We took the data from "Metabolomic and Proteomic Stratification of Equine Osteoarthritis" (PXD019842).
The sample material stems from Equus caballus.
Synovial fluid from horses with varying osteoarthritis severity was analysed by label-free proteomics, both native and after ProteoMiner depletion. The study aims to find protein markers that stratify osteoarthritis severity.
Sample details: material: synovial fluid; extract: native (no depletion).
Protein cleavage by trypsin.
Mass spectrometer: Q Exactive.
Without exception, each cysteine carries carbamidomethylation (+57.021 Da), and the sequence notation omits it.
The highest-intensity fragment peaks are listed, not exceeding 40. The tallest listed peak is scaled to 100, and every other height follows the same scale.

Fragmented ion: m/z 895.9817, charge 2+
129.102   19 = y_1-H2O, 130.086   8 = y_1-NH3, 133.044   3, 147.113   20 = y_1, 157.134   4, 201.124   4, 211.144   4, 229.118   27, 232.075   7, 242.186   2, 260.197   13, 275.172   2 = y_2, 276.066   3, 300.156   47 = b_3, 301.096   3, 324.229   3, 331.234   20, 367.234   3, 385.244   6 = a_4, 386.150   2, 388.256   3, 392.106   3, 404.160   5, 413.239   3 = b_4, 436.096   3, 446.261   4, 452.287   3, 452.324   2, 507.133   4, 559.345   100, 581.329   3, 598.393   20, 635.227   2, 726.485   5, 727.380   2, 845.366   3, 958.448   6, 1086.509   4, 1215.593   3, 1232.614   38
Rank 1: IGELERTLSAVSMQQK selected as M+1, doubtful, 30%
Observed mass: 1789.949 Da (M+1 peak)